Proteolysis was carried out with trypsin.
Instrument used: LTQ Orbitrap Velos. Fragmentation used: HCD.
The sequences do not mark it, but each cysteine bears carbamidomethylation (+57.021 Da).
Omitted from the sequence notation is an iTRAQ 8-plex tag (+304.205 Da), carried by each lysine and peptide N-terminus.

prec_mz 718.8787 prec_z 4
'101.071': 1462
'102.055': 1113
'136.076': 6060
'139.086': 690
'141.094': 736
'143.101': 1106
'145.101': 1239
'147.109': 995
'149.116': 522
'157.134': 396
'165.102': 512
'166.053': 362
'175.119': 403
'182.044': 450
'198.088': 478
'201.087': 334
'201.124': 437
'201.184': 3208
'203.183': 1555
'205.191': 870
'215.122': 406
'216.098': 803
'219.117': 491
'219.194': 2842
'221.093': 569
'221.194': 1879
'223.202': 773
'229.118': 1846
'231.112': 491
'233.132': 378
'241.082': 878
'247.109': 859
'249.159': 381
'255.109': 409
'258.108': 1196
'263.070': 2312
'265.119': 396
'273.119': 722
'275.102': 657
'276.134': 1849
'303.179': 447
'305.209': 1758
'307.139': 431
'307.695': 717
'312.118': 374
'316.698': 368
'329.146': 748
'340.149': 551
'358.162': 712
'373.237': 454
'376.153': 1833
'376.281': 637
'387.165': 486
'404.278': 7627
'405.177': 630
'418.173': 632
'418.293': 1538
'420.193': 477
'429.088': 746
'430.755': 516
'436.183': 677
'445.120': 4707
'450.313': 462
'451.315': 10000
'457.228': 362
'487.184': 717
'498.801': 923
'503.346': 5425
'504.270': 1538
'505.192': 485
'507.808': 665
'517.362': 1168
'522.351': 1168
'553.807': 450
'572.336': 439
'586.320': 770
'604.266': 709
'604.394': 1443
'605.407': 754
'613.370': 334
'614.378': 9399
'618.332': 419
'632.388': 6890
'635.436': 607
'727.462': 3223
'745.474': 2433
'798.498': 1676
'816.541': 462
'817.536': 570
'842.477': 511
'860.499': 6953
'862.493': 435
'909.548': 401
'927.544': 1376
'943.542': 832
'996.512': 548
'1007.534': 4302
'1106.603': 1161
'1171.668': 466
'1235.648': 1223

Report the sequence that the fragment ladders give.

In neutral form, the 4+ precursor at m/z 718.8787 has a mass of 2871.486 Da.

y series read C-terminus first; origin at water plus a proton (19.018):
y1 451.315: +432.297 = K(+304.21)
y2 614.378: +163.063 = Y
y3 727.462: +113.084 = L/I
y4 798.498: +71.036 = A
y5 927.544: +129.046 = E
How far from the last y ion to MH+? 1944.95 = a gap, not read here

Take a proton (1.007) as the start and read the b series from the N-terminus:
b1 404.278: +403.271 = V with the terminal +304.21
b2 503.346: +99.068 = V
b3 632.388: +129.042 = E
b4 745.474: +113.086 = L/I
b5 860.499: +115.025 = D
b6 1007.534: +147.035 = M(+15.99)
b7 1106.603: +99.069 = V
b8 1235.648: +129.045 = E

Across the two ladders, b 1235.648 to the complement of y 927.544: 710.31 = a gap, not read here

What the steps support is VVELDM[Oxidation]VE{710.31}EALYK; they leave the rest open. Mass does not tell L from I, so L stands for either.

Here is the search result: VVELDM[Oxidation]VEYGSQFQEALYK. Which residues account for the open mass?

710.31 Da is YGSQFQ, whose residues add up to 710.302.
Calculated mass 2871.483 Da; observed 2871.486 Da.

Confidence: very strong
Fragment assignments:
101.07 → Imm-Q
102.06 → Imm-E
136.08 → Imm-Y
198.09 → int. SQ-H2O
201.09 → int. EA
201.12 → int. VE-CO
216.10 → int. SQ
219.12 → int. M[Oxidation]V-CO
221.09 → int. YG
229.12 → int. VE
247.11 → int. M[Oxidation]V
255.11 → int. GSQ-H2O
258.11 → int. QE
263.07 → int. DM[Oxidation]
273.12 → int. GSQ
276.13 → int. QF
305.21 → cleaved tag
307.70 → y2 2+
329.15 → int. QEA
340.15 → int. ELD-H2O
358.16 → int. ELD
376.15 → int. LDM[Oxidation]
376.28 → a1
387.17 → int. FQE-H2O
404.28 → b1
405.18 → int. FQE
436.18 → int. YGSQ
451.32 → y1
457.23 → int. VELD
503.35 → b2
505.19 → int. ELDM[Oxidation]
604.39 → a3
605.41 → a3 isotope
614.38 → y2
632.39 → b3
727.46 → y3
745.47 → b4
798.50 → y4
860.50 → b5
927.54 → y5
943.54 → b6-CH4SO
1007.53 → b6
1106.60 → b7
1235.65 → b8